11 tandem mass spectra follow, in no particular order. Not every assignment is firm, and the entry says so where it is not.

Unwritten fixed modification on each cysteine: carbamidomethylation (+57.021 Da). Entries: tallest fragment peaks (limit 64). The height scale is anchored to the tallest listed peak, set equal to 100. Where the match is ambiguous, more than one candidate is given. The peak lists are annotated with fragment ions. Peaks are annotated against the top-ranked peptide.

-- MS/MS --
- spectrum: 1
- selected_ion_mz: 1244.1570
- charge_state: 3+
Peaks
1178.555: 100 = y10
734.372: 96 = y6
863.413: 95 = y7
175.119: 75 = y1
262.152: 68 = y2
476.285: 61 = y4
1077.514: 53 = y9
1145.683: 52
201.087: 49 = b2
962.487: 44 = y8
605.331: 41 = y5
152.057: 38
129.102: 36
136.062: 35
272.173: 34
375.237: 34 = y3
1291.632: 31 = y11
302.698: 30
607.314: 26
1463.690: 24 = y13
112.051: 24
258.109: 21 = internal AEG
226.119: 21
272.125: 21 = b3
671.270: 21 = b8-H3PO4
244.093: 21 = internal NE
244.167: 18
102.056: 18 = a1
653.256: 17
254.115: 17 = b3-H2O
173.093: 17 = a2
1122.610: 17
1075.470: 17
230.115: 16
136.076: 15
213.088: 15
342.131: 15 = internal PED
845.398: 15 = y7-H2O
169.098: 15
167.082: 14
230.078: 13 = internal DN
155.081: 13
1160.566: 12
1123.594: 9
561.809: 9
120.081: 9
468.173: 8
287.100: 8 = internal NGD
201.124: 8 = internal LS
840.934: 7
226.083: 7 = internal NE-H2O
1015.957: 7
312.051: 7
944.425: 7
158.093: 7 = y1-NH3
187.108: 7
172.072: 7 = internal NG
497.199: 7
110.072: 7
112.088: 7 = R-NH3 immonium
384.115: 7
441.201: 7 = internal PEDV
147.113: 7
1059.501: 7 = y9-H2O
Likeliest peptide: EAAEGSGS[Phospho]PEDVDNDNENENNGDITDVEEETLSR
Confidence in the match: 60%
Not ruled out: EAAEGS[Phospho]GSPEDVDNDNENENNGDITDVEEETLSR - 30%
Localization is not certain.

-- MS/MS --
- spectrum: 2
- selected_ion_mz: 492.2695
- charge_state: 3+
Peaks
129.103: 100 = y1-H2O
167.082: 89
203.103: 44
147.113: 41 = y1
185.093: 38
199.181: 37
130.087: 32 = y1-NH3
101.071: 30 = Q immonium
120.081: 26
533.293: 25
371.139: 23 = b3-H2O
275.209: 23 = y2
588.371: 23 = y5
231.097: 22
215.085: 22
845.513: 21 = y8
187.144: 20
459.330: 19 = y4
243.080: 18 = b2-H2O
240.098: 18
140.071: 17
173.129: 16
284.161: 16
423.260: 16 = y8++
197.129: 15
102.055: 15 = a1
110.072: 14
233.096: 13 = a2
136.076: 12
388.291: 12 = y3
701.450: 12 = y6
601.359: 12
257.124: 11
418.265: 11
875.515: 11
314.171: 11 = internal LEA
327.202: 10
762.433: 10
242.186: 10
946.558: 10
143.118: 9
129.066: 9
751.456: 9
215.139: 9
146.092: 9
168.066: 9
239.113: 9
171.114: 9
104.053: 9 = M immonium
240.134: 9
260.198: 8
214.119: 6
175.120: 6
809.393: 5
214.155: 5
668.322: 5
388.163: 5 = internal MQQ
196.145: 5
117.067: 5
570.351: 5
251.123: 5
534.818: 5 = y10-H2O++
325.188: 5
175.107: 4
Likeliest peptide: EMQQLGSLEALKK
Confidence in the match: 99%
Not ruled out: none in contention

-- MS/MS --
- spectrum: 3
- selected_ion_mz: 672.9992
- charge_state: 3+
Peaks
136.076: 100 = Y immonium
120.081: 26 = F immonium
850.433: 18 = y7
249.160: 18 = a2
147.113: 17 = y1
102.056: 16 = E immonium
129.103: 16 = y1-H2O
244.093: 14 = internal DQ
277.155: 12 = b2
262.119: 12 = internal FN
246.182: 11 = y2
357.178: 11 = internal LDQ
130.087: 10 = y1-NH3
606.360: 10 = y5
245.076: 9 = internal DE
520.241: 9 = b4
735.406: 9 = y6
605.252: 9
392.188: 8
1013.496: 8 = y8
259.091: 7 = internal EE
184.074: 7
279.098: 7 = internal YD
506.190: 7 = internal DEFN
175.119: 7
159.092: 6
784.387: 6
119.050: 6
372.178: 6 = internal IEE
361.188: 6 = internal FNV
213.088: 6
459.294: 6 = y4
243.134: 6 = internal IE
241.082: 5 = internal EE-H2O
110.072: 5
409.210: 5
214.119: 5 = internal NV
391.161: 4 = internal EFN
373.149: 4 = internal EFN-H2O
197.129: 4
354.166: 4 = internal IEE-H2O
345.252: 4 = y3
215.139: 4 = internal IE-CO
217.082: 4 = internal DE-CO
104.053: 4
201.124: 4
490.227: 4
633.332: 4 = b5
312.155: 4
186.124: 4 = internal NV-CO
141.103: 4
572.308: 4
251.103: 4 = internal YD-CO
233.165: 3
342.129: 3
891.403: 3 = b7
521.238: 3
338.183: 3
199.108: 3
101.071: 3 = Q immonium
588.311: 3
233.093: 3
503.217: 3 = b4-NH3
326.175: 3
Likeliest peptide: YLDQIEELYDEFNVVK
Confidence in the match: 99%
Not ruled out: none in contention

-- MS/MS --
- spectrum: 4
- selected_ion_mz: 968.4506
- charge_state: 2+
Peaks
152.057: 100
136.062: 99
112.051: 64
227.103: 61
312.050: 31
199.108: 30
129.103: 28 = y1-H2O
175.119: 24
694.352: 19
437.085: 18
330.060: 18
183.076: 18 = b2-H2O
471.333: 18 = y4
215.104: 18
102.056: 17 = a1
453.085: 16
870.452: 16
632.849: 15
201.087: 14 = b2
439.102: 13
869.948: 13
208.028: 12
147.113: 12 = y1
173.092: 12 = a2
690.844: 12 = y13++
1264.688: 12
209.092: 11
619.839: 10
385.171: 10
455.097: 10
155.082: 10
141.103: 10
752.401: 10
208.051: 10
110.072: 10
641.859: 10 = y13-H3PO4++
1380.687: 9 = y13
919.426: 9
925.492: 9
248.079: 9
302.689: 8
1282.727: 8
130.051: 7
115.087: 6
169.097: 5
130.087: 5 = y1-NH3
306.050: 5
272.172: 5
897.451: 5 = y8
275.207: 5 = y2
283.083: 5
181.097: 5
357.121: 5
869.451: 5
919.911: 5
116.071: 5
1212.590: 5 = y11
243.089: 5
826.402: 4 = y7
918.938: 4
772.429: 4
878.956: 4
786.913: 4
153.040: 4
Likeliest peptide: EAEPEPASEVASTS[Phospho]PVKK
Confidence in the match: 70%
Not ruled out: EAEPEPASEVAS[Phospho]TSPVKK - 10%; EAEPEPASEVAST[Phospho]SPVKK - 5%
Localization is not certain.

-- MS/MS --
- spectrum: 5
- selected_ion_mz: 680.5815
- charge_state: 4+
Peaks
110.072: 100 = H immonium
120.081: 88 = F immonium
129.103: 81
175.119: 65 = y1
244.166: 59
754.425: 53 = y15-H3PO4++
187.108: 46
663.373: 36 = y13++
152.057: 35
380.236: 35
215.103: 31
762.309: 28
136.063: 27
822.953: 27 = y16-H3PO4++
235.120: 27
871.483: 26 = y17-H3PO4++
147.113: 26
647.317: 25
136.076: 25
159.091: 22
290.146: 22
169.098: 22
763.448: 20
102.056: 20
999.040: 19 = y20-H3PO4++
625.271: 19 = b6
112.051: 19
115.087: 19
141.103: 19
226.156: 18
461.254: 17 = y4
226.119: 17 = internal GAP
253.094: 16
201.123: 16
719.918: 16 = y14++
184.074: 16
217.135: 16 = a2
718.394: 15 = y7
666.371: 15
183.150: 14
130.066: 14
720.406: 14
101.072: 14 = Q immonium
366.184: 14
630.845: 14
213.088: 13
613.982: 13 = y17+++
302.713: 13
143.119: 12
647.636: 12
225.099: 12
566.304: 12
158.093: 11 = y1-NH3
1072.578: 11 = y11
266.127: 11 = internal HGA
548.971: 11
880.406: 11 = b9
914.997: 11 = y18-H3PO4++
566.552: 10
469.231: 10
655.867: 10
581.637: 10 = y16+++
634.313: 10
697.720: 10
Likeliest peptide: FPDHGAPASPHS[Phospho]LPRPSGLSGISQAR
Confidence in the match: 90%
Not ruled out: none in contention

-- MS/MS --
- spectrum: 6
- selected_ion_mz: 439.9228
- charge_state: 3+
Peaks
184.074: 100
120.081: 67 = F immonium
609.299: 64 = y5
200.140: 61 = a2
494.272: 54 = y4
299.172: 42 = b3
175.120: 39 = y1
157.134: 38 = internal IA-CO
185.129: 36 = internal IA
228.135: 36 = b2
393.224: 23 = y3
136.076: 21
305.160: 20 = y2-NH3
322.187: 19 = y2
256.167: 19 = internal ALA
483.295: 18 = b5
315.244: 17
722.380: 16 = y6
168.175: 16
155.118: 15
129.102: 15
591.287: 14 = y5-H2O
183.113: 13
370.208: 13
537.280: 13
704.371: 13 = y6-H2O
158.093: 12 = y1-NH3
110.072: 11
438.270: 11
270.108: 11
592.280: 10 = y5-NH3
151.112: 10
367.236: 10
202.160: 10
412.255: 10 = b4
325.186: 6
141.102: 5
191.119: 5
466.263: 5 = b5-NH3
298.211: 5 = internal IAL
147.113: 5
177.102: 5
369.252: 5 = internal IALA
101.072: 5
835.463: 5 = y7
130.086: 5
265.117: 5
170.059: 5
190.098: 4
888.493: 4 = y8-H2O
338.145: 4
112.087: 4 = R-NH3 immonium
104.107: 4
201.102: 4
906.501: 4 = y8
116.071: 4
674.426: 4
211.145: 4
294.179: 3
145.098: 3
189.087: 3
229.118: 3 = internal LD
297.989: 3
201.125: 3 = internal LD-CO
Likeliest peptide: NIALALLDTAFR
Confidence in the match: 99%
Not ruled out: none in contention

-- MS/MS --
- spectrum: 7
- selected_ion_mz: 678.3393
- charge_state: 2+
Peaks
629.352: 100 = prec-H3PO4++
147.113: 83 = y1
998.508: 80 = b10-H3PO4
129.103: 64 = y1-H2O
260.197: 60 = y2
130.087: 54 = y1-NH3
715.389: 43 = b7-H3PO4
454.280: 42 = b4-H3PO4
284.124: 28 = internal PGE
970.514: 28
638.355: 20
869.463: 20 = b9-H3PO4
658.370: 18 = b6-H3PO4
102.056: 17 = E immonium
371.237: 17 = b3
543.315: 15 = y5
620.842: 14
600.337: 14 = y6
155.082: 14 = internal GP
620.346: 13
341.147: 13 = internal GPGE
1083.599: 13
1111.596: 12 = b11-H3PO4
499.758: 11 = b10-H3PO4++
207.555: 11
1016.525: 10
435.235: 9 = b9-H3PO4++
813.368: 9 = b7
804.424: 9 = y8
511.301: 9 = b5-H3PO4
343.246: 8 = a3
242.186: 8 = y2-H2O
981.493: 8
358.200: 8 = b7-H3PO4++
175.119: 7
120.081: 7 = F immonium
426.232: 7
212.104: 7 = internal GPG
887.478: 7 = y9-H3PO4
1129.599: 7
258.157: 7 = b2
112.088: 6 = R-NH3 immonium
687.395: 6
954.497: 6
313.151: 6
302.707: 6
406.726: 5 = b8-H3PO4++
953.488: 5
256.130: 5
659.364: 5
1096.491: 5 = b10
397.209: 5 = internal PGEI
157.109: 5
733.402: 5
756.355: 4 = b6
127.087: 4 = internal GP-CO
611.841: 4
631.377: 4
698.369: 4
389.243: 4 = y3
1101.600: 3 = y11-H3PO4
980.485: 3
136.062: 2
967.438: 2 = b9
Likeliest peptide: RTLT[Phospho]GFGPGEIK
Confidence in the match: 99%
Not ruled out: none in contention

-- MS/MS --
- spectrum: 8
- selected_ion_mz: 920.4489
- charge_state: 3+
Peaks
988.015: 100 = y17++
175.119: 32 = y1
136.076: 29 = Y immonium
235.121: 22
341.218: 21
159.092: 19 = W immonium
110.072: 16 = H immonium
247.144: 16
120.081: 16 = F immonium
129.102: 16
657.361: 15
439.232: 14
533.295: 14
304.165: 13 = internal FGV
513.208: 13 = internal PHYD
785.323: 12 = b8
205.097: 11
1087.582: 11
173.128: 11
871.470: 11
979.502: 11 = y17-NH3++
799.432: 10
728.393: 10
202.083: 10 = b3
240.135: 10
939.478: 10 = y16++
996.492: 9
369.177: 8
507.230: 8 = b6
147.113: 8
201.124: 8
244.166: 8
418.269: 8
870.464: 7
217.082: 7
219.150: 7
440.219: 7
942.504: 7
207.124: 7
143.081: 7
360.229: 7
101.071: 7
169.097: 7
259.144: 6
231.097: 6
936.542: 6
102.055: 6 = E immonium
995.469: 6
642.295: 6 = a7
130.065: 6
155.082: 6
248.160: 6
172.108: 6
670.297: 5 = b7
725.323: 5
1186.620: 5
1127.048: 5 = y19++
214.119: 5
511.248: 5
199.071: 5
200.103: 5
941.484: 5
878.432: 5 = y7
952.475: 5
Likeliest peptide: SGGAPHYDPPSGWLFGVRPGEEYKR
Confidence in the match: 90%
Not ruled out: none in contention

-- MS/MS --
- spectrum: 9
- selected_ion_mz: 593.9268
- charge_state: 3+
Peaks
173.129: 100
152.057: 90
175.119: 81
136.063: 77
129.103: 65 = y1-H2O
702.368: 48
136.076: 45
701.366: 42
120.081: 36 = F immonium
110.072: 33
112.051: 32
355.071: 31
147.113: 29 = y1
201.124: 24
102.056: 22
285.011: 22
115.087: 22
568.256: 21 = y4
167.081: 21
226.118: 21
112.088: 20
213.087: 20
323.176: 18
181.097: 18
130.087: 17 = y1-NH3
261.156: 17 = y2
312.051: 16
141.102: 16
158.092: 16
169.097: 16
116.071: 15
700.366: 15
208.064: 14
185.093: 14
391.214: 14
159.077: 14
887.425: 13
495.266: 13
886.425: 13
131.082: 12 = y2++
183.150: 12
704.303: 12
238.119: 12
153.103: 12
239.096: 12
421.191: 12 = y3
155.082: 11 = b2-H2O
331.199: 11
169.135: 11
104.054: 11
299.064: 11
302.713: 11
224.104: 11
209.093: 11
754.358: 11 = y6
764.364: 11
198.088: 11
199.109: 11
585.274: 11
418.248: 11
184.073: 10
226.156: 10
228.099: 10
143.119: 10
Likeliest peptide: ATS[Phospho]PTVGSSSASVFCNK
Confidence in the match: 20%
Not ruled out: ATSPTVGSS[Phospho]SASVFCNK - 15%; ATSPTVGSSS[Phospho]ASVFCNK - 15%; ATSPTVGS[Phospho]SSASVFCNK - 15%; none of these - 35%
Localization is not certain.

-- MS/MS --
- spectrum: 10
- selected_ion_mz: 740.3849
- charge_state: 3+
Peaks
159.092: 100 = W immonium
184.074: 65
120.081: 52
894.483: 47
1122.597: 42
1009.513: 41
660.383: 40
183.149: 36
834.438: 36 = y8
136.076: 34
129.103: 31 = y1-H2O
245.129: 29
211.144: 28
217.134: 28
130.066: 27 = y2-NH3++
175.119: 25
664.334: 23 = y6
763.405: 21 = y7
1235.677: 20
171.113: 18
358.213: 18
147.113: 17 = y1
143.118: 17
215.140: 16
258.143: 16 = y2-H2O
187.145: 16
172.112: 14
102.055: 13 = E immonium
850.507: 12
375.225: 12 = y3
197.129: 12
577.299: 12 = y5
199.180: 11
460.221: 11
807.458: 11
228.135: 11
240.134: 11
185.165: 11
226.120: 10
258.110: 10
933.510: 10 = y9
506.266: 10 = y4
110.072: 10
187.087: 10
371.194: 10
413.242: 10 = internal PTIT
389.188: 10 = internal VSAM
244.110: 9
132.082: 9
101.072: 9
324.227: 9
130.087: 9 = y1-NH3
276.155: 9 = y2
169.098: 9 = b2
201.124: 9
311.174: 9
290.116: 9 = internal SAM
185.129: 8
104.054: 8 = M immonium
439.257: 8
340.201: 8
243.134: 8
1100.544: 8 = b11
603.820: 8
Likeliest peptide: APTITSLETEGWVAVSAMVEK
Confidence in the match: 90%
Not ruled out: none in contention

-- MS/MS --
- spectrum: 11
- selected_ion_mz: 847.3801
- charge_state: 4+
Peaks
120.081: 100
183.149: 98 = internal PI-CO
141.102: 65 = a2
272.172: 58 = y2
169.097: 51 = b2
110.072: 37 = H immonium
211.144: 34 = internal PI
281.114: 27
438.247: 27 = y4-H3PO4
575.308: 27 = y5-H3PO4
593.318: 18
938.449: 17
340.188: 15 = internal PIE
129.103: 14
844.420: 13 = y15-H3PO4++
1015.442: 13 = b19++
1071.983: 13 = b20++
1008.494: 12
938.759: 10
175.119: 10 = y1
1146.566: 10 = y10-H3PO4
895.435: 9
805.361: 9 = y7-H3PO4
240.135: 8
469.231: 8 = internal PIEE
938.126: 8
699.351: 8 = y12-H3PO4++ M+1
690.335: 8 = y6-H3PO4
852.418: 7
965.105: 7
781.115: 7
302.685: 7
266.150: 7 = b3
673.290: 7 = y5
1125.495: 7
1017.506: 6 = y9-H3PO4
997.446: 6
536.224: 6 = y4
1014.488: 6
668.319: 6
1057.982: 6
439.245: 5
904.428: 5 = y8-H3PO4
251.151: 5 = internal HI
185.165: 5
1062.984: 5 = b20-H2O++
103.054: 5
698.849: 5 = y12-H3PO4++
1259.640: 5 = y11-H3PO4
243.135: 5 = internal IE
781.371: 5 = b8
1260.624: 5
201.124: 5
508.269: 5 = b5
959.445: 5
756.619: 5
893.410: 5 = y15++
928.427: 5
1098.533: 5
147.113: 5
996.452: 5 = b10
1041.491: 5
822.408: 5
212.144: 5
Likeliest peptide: PAPIEEGSNTPGRQS[Phospho]PGHHIELVDDHPS[Phospho]PR
Confidence in the match: 75%
Not ruled out: PAPIEEGSNT[Phospho]PGRQSPGHHIELVDDHPS[Phospho]PR - 20%
Localization is not certain.

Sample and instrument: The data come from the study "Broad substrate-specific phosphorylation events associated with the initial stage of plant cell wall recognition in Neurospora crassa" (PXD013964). The sample was taken from Neurospora crassa. Proteolytic enzyme: trypsin. Instrument = Q Exactive.